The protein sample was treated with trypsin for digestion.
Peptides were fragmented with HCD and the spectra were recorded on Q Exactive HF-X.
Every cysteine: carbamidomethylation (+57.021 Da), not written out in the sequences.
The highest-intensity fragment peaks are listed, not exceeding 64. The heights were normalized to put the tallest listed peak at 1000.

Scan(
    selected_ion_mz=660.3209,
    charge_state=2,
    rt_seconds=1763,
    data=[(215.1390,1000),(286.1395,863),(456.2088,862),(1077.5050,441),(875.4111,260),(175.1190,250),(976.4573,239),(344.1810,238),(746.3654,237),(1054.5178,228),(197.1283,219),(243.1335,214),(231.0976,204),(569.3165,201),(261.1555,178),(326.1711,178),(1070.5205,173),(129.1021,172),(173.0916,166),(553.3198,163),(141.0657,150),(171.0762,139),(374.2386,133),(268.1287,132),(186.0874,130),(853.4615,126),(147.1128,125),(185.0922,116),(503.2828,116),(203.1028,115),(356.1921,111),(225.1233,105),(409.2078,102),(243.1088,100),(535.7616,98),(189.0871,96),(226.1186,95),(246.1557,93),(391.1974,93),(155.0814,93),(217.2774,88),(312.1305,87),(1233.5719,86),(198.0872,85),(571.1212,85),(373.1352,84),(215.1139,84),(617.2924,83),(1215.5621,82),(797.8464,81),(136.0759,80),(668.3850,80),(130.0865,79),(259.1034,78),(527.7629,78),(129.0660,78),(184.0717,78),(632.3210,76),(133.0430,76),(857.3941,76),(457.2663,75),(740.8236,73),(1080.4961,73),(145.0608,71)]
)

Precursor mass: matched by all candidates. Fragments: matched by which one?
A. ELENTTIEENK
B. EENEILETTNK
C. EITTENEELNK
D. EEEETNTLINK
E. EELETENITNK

EITTENEELNK (C).

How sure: 0.99
Peaks accounted for: 147.1128 -> y1, 261.1555 -> y2, 374.2386 -> y3, 503.2828 -> y4, 632.3210 -> y5, 746.3654 -> y6, 875.4111 -> y7, 976.4573 -> y8, 1077.5050 -> y9, 243.1335 -> b2, 344.1810 -> b3, 129.1021 -> y1-H2O, 130.0865 -> y1-NH3, 857.3941 -> y7-H2O, 225.1233 -> b2-H2O, 326.1711 -> b3-H2O, 215.1390 -> a2, 373.1352 -> int ENE